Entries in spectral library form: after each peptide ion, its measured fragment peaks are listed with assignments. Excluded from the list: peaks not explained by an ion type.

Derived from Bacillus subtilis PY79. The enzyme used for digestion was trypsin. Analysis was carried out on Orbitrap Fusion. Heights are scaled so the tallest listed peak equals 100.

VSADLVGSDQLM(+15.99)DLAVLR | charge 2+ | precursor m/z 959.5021
x:169.0975; height:8; ion:b2-H2O,
x:175.1193; height:29; ion:y1,
x:187.1081; height:15; ion:b2,
x:240.1350; height:9; ion:b3-H2O,
x:288.2038; height:10; ion:y2,
x:355.1625; height:6; ion:b4-H2O,
x:373.1730; height:17; ion:b4,
x:387.2728; height:8; ion:y3,
x:458.2630; height:13; ion:a5,
x:458.3096; height:13; ion:y4,
x:486.2614; height:7; ion:b5,
x:571.3945; height:51; ion:y5,
x:686.4218; height:14; ion:y6,
x:708.3607; height:11; ion:y13-NH3(2+),
x:769.4597; height:13; ion:y7-CH4SO,
x:882.5428; height:15; ion:y8-CH4SO,
x:1010.6018; height:29; ion:y9-CH4SO,
x:1125.6300; height:14; ion:y10-CH4SO,
x:1212.6614; height:19; ion:y11-CH4SO,
x:1269.6837; height:100; ion:y12-CH4SO,
x:1333.6814; height:13; ion:y12,
x:1368.7523; height:32; ion:y13-CH4SO
Reliability: 99%

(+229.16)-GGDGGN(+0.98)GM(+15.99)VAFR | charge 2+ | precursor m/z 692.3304
x:120.0812; height:23; ion:imm F,
x:158.0929; height:14; ion:y1-NH3,
x:175.1195; height:52; ion:y1,
x:230.1710; height:62; ion:tag ion,
x:305.1620; height:18; ion:y2-NH3,
x:376.1995; height:10; ion:y3-NH3,
x:459.2417; height:87; ion:b3,
x:492.2952; height:8; ion:y4,
x:545.2922; height:8; ion:a5,
x:573.2853; height:8; ion:b5,
x:632.3538; height:100; ion:y6-CH4SO,
x:660.3316; height:71; ion:precursor-CH4SO(2+),
x:688.3127; height:42; ion:b6,
x:745.3340; height:31; ion:b7,
x:828.3710; height:27; ion:b8-CH4SO,
x:861.4236; height:74; ion:y9-CH4SO,
x:892.3691; height:10; ion:b8,
x:927.4401; height:11; ion:b9-CH4SO,
x:998.4761; height:9; ion:b10-CH4SO
Reliability: 99%

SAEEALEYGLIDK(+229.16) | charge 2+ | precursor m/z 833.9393
x:102.0549; height:10; ion:imm E,
x:136.0757; height:15; ion:imm Y,
x:157.1337; height:5; ion:internal AL-CO,
x:159.0765; height:19; ion:b2,
x:173.0921; height:6; ion:internal AE-CO,
x:185.1286; height:6; ion:internal AL,
x:201.0871; height:18; ion:internal AE,
x:221.0919; height:4; ion:internal YG,
x:230.1704; height:64; ion:tag ion,
x:241.0822; height:13; ion:internal EE-H2O,
x:243.1342; height:8; ion:internal LE,
x:259.0927; height:19; ion:internal EE,
x:270.1089; height:9; ion:b3-H2O,
x:288.1193; height:16; ion:b3,
x:312.1194; height:16; ion:internal AEE-H2O,
x:314.1721; height:4; ion:internal EAL,
x:330.1302; height:27; ion:internal AEE,
x:376.2764; height:100; ion:y1,
x:399.1520; height:12; ion:b4-H2O,
x:417.1625; height:11; ion:b4,
x:470.1884; height:9; ion:b5-H2O,
x:488.1994; height:11; ion:b5,
x:491.3039; height:49; ion:y2,
x:604.3882; height:35; ion:y3,
x:717.4717; height:16; ion:y4,
x:774.4942; height:57; ion:y5,
x:937.5580; height:45; ion:y6,
x:1048.5912; height:6; ion:y7-H2O,
x:1066.6005; height:23; ion:y7,
x:1179.6869; height:9; ion:y8
Reliability: 99%

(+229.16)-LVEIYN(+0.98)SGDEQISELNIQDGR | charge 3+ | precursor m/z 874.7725
x:101.0708; height:5; ion:imm Q,
x:102.0551; height:7; ion:imm E,
x:136.0759; height:24; ion:imm Y,
x:173.0560; height:7; ion:internal GD,
x:175.1193; height:14; ion:y1,
x:217.0823; height:11; ion:internal SE,
x:228.1348; height:7; ion:internal LN,
x:230.1706; height:29; ion:tag ion,
x:232.1409; height:48; ion:y2,
x:240.0984; height:7; ion:internal EQ-H2O,
x:244.0934; height:4; ion:internal QD,
x:245.0772; height:7; ion:internal DE,
x:258.1090; height:4; ion:internal EQ,
x:260.0885; height:4; ion:internal N(+0.98)SG,
x:315.2601; height:8; ion:a1,
x:343.2550; height:22; ion:b1,
x:347.1681; height:11; ion:y3,
x:375.1154; height:12; ion:internal N(+0.98)SGD,
x:442.3238; height:22; ion:b2,
x:444.2100; height:4; ion:internal SELN,
x:475.2268; height:15; ion:y4,
x:543.3721; height:9; ion:a3,
x:571.3666; height:100; ion:b3,
x:588.3116; height:12; ion:y5,
x:656.4559; height:12; ion:a4,
x:684.4509; height:87; ion:b4,
x:685.3277; height:5; ion:y6-NH3,
x:702.3544; height:25; ion:y6,
x:815.4388; height:27; ion:y7,
x:819.5185; height:9; ion:a5,
x:847.5140; height:55; ion:b5,
x:944.4819; height:15; ion:y8,
x:962.5411; height:31; ion:b6,
x:1014.4941; height:5; ion:y9-NH3,
x:1021.5758; height:4; ion:a7,
x:1031.5133; height:81; ion:y9,
x:1049.5726; height:17; ion:b7,
x:1106.5940; height:6; ion:b8,
x:1144.5966; height:21; ion:y10,
x:1221.6198; height:23; ion:b9,
x:1255.6309; height:5; ion:y11-NH3,
x:1272.6514; height:4; ion:y11,
x:1350.6648; height:11; ion:b10,
x:1478.7249; height:6; ion:b11
Reliability: 99%

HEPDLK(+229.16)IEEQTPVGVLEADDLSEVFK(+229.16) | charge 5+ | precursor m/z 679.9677
x:102.0552; height:7; ion:imm E,
x:110.0715; height:13; ion:imm H,
x:120.0810; height:15; ion:imm F,
x:169.1339; height:8; ion:internal PV-CO,
x:197.1289; height:5; ion:internal PV,
x:201.1238; height:6; ion:internal LS,
x:215.1395; height:4; ion:internal IE-CO,
x:217.0824; height:5; ion:internal SE,
x:230.1707; height:20; ion:tag ion,
x:239.1144; height:16; ion:a2,
x:243.1346; height:9; ion:internal IE,
x:249.0988; height:12; ion:b2-H2O,
x:254.1505; height:8; ion:internal PVG,
x:267.1095; height:42; ion:b2,
x:302.0991; height:6; ion:internal ADD,
x:353.2192; height:5; ion:internal PVGV,
x:376.2767; height:54; ion:y1,
x:517.2748; height:5; ion:b11(3+),
x:523.3456; height:100; ion:y2,
x:622.4143; height:28; ion:y3,
x:683.4307; height:12; ion:internal PDLK(+229.16),
x:751.4572; height:11; ion:y4,
x:796.5149; height:8; ion:internal PDLK(+229.16)I,
x:838.4888; height:18; ion:y5,
x:864.4633; height:3; ion:b13-H2O(2+),
x:925.5577; height:12; ion:internal PDLK(+229.16)IE,
x:949.5331; height:17; ion:b6,
x:1062.6168; height:12; ion:b7,
x:1191.6583; height:16; ion:b8,
x:1320.7058; height:14; ion:b9,
x:1420.7705; height:4; ion:a10,
x:1448.7616; height:24; ion:b10,
x:1521.8170; height:4; ion:a11,
x:1531.8014; height:31; ion:b11-H2O,
x:1549.8027; height:43; ion:b11,
x:1745.9331; height:10; ion:b13,
x:1774.9590; height:4; ion:a14,
x:1784.9397; height:9; ion:b14-H2O,
x:1802.9515; height:44; ion:b14,
x:1874.0259; height:7; ion:a15,
x:1884.0098; height:8; ion:b15-H2O,
x:1902.0194; height:27; ion:b15,
x:2015.1050; height:4; ion:b16
Reliability: 99%